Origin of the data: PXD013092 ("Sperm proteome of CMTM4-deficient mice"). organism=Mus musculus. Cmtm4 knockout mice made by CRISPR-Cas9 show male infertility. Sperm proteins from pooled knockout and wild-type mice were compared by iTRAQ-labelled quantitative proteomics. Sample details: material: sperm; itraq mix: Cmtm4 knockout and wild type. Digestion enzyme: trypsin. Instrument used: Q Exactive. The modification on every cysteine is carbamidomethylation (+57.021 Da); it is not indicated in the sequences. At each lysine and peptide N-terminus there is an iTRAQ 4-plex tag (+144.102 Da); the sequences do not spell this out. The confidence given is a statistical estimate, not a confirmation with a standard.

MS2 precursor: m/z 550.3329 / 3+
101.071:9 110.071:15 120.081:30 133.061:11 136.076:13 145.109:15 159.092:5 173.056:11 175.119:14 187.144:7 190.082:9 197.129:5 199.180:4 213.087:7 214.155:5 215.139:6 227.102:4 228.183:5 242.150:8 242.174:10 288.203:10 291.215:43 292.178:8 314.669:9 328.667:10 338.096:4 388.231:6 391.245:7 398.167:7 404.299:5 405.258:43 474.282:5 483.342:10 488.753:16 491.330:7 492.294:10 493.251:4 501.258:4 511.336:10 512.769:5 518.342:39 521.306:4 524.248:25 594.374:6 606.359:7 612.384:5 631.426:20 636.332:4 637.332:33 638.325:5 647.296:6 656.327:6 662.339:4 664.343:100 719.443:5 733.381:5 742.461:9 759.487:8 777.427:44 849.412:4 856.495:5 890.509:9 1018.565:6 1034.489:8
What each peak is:
* 291.215 = y1
* 405.258 = y2
* 518.342 = y3
* 631.426 = y4
* 759.487 = y5
* 292.178 = b1
* 391.245 = b2
* 492.294 = b3
* 664.343 = b5
* 777.427 = b6
* 890.509 = b7
* 1018.565 = b8
* 388.231 = y2-NH3
* 742.461 = y5-NH3
* 474.282 = b3-H2O
* 173.056 = internal GD
* 214.155 = internal IQ-CO
* 242.150 = internal IQ
* 101.071 = Q immonium
* 120.081 = F immonium
* 145.109 = intact tag
Hits:
- FVTGDIIQIINK, probability 0.99
Chemical formula: C71[13C]6H129N17[15N]2O20; Precursor error: -2.1 ppm; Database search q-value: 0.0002; Neutral mass: 1647.977 Da; Order not fixed by the main ion series: G4-D5